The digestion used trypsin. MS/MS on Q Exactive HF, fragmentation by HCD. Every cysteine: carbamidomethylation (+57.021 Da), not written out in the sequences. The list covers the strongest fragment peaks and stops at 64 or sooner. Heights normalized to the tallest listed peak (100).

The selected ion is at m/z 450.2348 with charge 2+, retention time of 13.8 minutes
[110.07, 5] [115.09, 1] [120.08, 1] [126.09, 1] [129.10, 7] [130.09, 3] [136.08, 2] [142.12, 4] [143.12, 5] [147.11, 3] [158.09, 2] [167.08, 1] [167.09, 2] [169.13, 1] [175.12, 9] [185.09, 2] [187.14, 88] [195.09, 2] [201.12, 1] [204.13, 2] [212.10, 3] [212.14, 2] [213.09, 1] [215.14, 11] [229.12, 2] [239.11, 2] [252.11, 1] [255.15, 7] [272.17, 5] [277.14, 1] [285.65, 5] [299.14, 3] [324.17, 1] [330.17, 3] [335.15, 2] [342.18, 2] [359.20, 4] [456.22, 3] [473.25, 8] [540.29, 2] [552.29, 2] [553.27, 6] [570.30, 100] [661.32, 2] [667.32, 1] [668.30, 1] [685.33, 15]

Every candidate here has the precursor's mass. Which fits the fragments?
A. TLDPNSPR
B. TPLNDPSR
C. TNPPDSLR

Option A. Compare the matched b and y ions: 9 for A, 2 for B and 1 for C.

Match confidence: 99%
Peak identities: 570.30 y_5; 187.14 a_2; 685.33 y_6; 215.14 b_2; 175.12 y_1; 473.25 y_4; 255.15 y_2-NH3; 553.27 y_5-NH3; 272.17 y_2; 285.65 y_5 2+; 359.20 y_3; 456.22 y_4-NH3; 330.17 b_3; 299.14 internal PNS; 212.10 internal PN; 229.12 internal LD; 158.09 y_1-NH3; 552.29 y_5-H2O; 342.18 y_3-NH3; 185.09 internal SP; 277.14 y_5-NH3 2+; 213.09 internal DP; 667.32 y_6-H2O; 201.12 internal LD-CO; 167.08 internal SP-H2O; 668.30 y_6-NH3